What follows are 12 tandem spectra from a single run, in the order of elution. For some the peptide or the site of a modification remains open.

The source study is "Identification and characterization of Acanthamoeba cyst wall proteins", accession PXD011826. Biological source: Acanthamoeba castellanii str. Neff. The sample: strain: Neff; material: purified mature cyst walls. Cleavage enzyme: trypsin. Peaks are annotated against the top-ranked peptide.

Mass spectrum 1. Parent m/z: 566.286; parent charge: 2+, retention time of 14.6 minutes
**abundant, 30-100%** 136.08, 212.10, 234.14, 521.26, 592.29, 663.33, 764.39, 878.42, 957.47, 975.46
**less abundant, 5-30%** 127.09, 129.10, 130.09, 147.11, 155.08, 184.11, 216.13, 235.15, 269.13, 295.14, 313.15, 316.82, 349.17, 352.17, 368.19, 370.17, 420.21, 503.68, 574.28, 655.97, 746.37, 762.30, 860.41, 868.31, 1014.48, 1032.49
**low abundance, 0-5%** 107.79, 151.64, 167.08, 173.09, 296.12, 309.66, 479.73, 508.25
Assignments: 147.11 -> y1; 234.14 -> y2; 349.17 -> y3; 420.21 -> y4; 521.26 -> y5; 592.29 -> y6; 663.33 -> y7; 764.39 -> y8; 878.42 -> y9; 975.46 -> y10; 1032.49 -> y11; 368.19 -> b4; 130.09 -> y1-NH3; 216.13 -> y2-H2O; 574.28 -> y6-H2O; 746.37 -> y8-H2O; 860.41 -> y9-H2O; 957.47 -> y10-H2O; 479.73 -> y10-NH3²⁺; 1014.48 -> y11-H2O; 508.25 -> y11-NH3²⁺; 129.10 -> a2; 127.09 -> internal GP-CO; 155.08 -> internal GP; 173.09 -> internal TA; 184.11 -> internal PN-CO; 212.10 -> internal PN; 269.13 -> internal GPN; 295.14 -> internal PNT-H2O; 313.15 -> internal PNT; 370.17 -> internal GPNT
Candidate: VGPNTAATADSK
Assignment confidence: confident, 99%
Could also be: none
Mods: none; Molecular formula: C46H78N14O19; Share of listed intensity explained: 86%; Source protein: ATPase family associated with various cellular activities (AAA) domain containing protein (ACA1_140060, L8GGQ0); Order not shown by the fragments: none

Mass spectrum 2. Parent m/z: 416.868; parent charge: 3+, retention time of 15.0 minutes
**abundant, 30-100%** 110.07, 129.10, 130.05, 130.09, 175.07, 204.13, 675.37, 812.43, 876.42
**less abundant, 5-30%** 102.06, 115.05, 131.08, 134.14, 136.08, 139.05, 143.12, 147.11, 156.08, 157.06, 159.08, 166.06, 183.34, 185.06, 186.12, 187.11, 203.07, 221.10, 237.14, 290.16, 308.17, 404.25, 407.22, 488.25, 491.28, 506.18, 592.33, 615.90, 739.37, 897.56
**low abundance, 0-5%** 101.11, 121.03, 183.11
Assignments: 147.11 -> y1; 204.13 -> y2; 404.25 -> y4; 491.28 -> y5; 592.33 -> y6; 739.37 -> y7; 876.42 -> y8; 488.25 -> y9²⁺; 203.07 -> b2; 129.10 -> y1-H2O; 130.09 -> y1-NH3; 186.12 -> y2-H2O; 187.11 -> y2-NH3; 675.37 -> y7-CH4SO; 812.43 -> y8-CH4SO; 185.06 -> b2-H2O; 175.07 -> a2; 131.08 -> internal SA-CO; 159.08 -> internal SA; 237.14 -> internal VH; 308.17 -> internal AVH; 101.11 -> imm. K; 110.07 -> imm. H
Candidate: DSAVHM(+15.99)TSSLGK
Assignment confidence: confident, 99%
Could also be: none
Mods: oxidation on M6; Molecular formula: C50H85N15O20S; Share of listed intensity explained: 77%; Source protein: Uncharacterized protein (ACA1_142840, L8HBI7); Order not shown by the fragments: D1-S2, S9-L10

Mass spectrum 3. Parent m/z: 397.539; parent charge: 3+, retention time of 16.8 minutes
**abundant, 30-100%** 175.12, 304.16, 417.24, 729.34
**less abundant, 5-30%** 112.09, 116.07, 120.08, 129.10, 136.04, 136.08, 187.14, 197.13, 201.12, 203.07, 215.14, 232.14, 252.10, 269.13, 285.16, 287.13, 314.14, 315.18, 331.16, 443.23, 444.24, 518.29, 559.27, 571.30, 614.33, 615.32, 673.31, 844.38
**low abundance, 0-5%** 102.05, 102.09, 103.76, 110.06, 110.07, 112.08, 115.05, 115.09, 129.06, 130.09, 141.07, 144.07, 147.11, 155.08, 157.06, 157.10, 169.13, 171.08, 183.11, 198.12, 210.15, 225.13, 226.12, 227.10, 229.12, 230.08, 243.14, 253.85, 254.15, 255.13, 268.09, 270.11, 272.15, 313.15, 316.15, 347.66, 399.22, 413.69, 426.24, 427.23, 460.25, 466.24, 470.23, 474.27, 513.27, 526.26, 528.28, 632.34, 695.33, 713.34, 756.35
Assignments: 175.12 -> y1; 304.16 -> y2; 417.24 -> y3; 518.29 -> y4; 632.34 -> y5; 331.16 -> b3; 444.24 -> b4; 559.27 -> b5; 673.31 -> b6; 287.13 -> y2-NH3; 614.33 -> y5-H2O; 615.32 -> y5-NH3; 729.34 -> y6-H2O; 198.12 -> b2-H2O; 313.15 -> b3-H2O; 314.14 -> b3-NH3; 426.24 -> b4-H2O; 756.35 -> b7-H2O; 187.14 -> internal TI-CO; 197.13 -> internal TI-H2O; 201.12 -> internal DL-CO; 203.07 -> internal SD; 215.14 -> internal TI; 229.12 -> internal DL; 230.08 -> internal DN; 243.14 -> internal IE; 316.15 -> internal SDL; 102.05 -> imm. E; 112.09 -> imm. R-NH3
Candidate: KSDLDNTIER
Assignment confidence: confident, 99%
Could also be: none
Mods: none; Molecular formula: C48H83N15O20; Share of listed intensity explained: 65%; Source protein: Phosphoribosyltransferase (ACA1_162000, L8GYJ4); Order not shown by the fragments: K1-D3

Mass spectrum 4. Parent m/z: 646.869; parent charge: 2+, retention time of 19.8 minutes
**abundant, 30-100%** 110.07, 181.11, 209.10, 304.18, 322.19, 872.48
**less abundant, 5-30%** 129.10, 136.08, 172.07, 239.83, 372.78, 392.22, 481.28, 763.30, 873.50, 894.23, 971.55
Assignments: 392.22 -> y4; 872.48 -> y10; 971.55 -> y11; 209.10 -> b2; 322.19 -> b3; 129.10 -> y1-H2O; 304.18 -> b3-H2O; 181.11 -> a2; 110.07 -> imm. H
Candidate: HAIVGPGAVVTSGK
Assignment confidence: probable, 90%
Could also be: none
Mods: none; Molecular formula: C57H97N17O17; Share of listed intensity explained: 78%; Source protein: GAMMA CA3 (GAMMA CARBONIC ANHYDRASE 3), putative (ACA1_260080, L8GFM8); Order not shown by the fragments: H1-A2, G5-V10, T11-K14

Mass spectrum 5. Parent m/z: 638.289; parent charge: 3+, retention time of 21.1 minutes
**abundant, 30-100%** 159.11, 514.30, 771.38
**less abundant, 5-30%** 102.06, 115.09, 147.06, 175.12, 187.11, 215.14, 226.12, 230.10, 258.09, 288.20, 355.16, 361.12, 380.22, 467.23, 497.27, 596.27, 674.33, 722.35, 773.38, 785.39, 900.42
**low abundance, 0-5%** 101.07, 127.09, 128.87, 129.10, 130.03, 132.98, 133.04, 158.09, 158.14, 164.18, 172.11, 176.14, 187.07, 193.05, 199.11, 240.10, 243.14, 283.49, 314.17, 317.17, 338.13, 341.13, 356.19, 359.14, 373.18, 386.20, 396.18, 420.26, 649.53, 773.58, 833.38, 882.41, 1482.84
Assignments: 175.12 -> y1; 288.20 -> y2; 514.30 -> y4; 674.33 -> y5; 771.38 -> y6; 386.20 -> y6²⁺; 900.42 -> y7; 158.09 -> y1-NH3; 497.27 -> y4-NH3; 882.41 -> y7-H2O; 187.07 -> internal GE; 215.14 -> internal EL-CO; 226.12 -> internal PQ; 230.10 -> internal C(+57.02)P-CO; 243.14 -> internal EL; 258.09 -> internal C(+57.02)P; 355.16 -> internal PQE; 467.23 -> internal PSGPQ; 596.27 -> internal PSGPQE; 101.07 -> imm. Q; 102.06 -> imm. E; 133.04 -> imm. C(cam)
Candidate: SLGEC(+57.02)PSGPQEPC(+57.02)PELR
Assignment confidence: probable, 90%
Could also be: none
Mods: carbamidomethylation on C5 and carbamidomethylation on C13; Molecular formula: C78H125N23O29S2; Share of listed intensity explained: 63%; Source protein: Kazaltype serine protease inhibitor domain containing protein (ACA1_291610, L8HL02); Order not shown by the fragments: S1-Q10, P14-E15

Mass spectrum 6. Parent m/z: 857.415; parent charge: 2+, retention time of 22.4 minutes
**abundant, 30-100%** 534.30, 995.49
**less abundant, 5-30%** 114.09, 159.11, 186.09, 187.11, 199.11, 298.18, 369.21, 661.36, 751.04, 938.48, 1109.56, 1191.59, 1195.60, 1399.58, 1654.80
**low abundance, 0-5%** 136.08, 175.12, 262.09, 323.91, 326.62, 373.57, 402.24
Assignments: 175.12 -> y1; 402.24 -> y3; 661.36 -> y6; 938.48 -> y9; 995.49 -> y10; 1195.60 -> y12; 187.11 -> b2; 159.11 -> a2; 186.09 -> internal AN; 262.09 -> internal NM(+15.99); 136.08 -> imm. Y
Candidate: SVANM(+15.99)SLGGGYSATLNR
Assignment confidence: probable, 90%
Could also be: none
Mods: oxidation on M5; Molecular formula: C70H116N22O26S; Share of listed intensity explained: 55%; Source protein: Peptidase S8 and S53 subtilisin kexin sedolisin, putative (ACA1_222700, L8GS49); Order not shown by the fragments: S1-V2, A3-M5, S6-L7, G9-Y11, S12-T14, L15-N16

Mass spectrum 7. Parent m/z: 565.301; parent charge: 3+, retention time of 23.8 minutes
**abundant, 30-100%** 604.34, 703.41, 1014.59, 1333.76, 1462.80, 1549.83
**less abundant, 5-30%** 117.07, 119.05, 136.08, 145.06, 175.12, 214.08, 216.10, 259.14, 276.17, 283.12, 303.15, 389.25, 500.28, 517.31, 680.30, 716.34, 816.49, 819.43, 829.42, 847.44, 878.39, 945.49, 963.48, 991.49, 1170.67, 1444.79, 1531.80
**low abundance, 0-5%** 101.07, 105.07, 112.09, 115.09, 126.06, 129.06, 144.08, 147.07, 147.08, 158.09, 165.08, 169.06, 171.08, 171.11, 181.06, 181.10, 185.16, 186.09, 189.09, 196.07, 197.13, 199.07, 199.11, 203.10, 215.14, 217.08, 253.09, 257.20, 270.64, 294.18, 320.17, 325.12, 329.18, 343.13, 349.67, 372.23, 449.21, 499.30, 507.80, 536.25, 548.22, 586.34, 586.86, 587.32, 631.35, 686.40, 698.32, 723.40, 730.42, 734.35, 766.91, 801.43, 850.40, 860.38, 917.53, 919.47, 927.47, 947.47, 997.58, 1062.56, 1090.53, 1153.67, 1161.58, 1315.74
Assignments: 175.12 -> y1; 276.17 -> y2; 389.25 -> y3; 517.31 -> y4; 604.34 -> y5; 703.41 -> y6; 816.49 -> y7; 1014.59 -> y9; 507.80 -> y9²⁺; 1333.76 -> y11; 1462.80 -> y12; 1549.83 -> y13; 145.06 -> b2; 680.30 -> b6; 991.49 -> b9; 158.09 -> y1-NH3; 259.14 -> y2-NH3; 372.23 -> y3-NH3; 499.30 -> y4-H2O; 500.28 -> y4-NH3; 587.32 -> y5-NH3; 997.58 -> y9-NH3; 1153.67 -> y10-NH3; 1315.74 -> y11-H2O; 1444.79 -> y12-H2O; 766.91 -> y13-NH3²⁺; 214.08 -> b3-H2O; 343.13 -> b4-H2O; 860.38 -> b8-H2O; 117.07 -> a2; 963.48 -> a9; 171.11 -> internal PT-CO; 181.10 -> internal PT-H2O; 189.09 -> internal SE-CO; 197.13 -> internal TL-H2O; 199.07 -> internal SE-H2O; 199.11 -> internal PT; 215.14 -> internal TL; 216.10 -> internal SQ; 217.08 -> internal SE; 320.17 -> internal YR; 329.18 -> internal SQI; 449.21 -> internal EYR; 536.25 -> internal SEYR; 101.07 -> imm. Q; 112.09 -> imm. R-NH3; 136.08 -> imm. Y
Candidate: GSSEYRPTLVSQITR
Assignment confidence: confident, 99%
Could also be: none
Mods: none; Molecular formula: C72H120N22O25; Share of listed intensity explained: 80%; Source protein: Cell wall anchor domain containing protein (ACA1_090200, L8GUW8); Order not shown by the fragments: G1-S2, Y5-R6, P7-T8

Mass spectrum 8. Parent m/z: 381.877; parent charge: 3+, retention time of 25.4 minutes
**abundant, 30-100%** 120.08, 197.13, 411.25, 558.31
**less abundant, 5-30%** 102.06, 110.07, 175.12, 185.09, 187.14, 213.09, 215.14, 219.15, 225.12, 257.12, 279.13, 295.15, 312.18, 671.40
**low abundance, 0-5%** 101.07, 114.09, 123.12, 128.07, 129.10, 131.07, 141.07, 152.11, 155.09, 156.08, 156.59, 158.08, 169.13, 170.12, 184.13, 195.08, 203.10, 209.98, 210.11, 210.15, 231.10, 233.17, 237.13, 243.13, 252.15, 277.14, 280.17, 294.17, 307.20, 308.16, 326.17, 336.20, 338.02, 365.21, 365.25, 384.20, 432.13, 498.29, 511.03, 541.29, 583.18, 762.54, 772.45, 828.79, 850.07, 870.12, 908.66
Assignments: 175.12 -> y1; 312.18 -> y2; 156.59 -> y2²⁺; 411.25 -> y3; 558.31 -> y4; 671.40 -> y5; 336.20 -> y5²⁺; 772.45 -> y6; 294.17 -> y2-H2O; 295.15 -> y2-NH3; 541.29 -> y4-NH3; 225.12 -> b2-H2O; 102.06 -> a1; 215.14 -> a2; 203.10 -> internal ET-CO; 213.09 -> internal ET-H2O; 231.10 -> internal ET; 237.13 -> internal VH; 384.20 -> internal FVH; 110.07 -> imm. H; 120.08 -> imm. F
Candidate: ELETIFVHR
Assignment confidence: confident, 99%
Could also be: none
Mods: none; Molecular formula: C52H82N14O15; Share of listed intensity explained: 65%; Source protein: very-long-chain enoyl-CoA reductase (ACA1_079010, L8GUP0); Order not shown by the fragments: E1-E3

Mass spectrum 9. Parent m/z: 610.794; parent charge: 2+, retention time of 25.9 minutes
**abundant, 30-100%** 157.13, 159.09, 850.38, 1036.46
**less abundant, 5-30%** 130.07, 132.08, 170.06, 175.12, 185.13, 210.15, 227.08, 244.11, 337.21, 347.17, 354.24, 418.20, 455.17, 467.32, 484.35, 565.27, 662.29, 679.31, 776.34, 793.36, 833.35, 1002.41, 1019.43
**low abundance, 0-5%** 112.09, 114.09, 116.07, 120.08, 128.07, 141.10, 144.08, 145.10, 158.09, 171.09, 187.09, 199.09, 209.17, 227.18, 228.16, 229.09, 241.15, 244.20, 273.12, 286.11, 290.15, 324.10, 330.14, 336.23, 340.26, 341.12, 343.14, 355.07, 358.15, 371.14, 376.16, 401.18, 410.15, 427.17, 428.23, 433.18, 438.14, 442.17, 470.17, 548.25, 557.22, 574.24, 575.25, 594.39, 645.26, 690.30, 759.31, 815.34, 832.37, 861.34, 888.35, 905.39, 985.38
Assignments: 175.12 -> y1; 290.15 -> y2; 347.17 -> y3; 418.20 -> y4; 565.27 -> y5; 679.31 -> y6; 793.36 -> y7; 850.38 -> y8; 1036.46 -> y9; 185.13 -> b2; 428.23 -> b4; 158.09 -> y1-NH3; 273.12 -> y2-NH3; 330.14 -> y3-NH3; 401.18 -> y4-NH3; 548.25 -> y5-NH3; 662.29 -> y6-NH3; 776.34 -> y7-NH3; 832.37 -> y8-H2O; 833.35 -> y8-NH3; 1019.43 -> y9-NH3; 157.13 -> a2; 229.09 -> internal NN; 244.11 -> internal WG; 286.11 -> internal GNN; 358.15 -> internal WGN; 376.16 -> internal NNF; 433.18 -> internal GNNF; 112.09 -> imm. R-NH3; 120.08 -> imm. F; 159.09 -> imm. W
Candidate: AIWGNNFAGDR
Assignment confidence: confident, 99%
Could also be: none
Mods: none; Molecular formula: C54H77N17O16; Share of listed intensity explained: 73%; Source protein: Peptidase S8 and S53 subtilisin kexin sedolisin, putative (ACA1_223330, L8GSQ9); Order not shown by the fragments: A1-I2

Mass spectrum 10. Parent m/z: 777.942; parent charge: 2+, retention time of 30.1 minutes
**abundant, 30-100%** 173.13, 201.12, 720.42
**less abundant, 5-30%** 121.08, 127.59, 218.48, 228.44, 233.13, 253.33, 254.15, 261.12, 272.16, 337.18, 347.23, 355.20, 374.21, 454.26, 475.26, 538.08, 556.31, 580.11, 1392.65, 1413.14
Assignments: 347.23 -> y3; 720.42 -> y6; 201.12 -> b2; 272.16 -> b3; 254.15 -> b3-H2O; 355.20 -> b4-H2O; 454.26 -> b5-H2O; 173.13 -> a2; 233.13 -> internal YP-CO; 261.12 -> internal YP; 374.21 -> internal PYI; 475.26 -> internal PYIT
Candidate: TVATVVTYPYITVK
Assignment confidence: probable, 85%
Could also be: none
Mods: none; Molecular formula: C74H119N15O21; Share of listed intensity explained: 76%; Source protein: Carrier superfamily protein (ACA1_198520, L8H5C1); Order not shown by the fragments: T1-V2, T4-Y8, P9-I11, T12-K14

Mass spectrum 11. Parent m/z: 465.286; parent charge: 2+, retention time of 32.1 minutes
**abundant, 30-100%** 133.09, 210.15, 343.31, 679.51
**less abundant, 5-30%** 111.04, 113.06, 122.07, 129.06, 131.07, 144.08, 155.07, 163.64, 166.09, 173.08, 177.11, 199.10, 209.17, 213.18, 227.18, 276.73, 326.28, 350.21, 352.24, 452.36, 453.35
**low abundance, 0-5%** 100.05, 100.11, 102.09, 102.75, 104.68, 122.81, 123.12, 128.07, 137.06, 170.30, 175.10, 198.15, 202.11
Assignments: no ion series assigned
Candidate: unknown

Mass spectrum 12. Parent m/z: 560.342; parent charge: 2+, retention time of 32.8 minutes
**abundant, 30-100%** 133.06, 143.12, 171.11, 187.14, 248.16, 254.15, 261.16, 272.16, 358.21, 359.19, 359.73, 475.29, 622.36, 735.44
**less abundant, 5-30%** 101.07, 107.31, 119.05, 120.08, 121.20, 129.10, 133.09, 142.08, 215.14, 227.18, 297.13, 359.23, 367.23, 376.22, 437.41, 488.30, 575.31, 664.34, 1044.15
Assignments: 248.16 -> y2; 376.22 -> y3; 475.29 -> y4; 622.36 -> y5; 735.44 -> y6; 171.11 -> b2; 272.16 -> b3; 129.10 -> y1-H2O; 358.21 -> y3-H2O; 359.19 -> y3-NH3; 254.15 -> b3-H2O; 367.23 -> b4-H2O; 143.12 -> a2; 187.14 -> internal LT-CO; 215.14 -> internal LT; 227.18 -> internal LI; 261.16 -> internal IF; 101.07 -> imm. Q; 120.08 -> imm. F
Candidate: GLTLIFVQTK
Assignment confidence: confident, 99%
Could also be: none
Mods: none; Molecular formula: C53H90N12O14; Share of listed intensity explained: 72%; Source protein: RNA helicase (ACA1_110090, L8HIH0); Order not shown by the fragments: G1-L2, T9-K10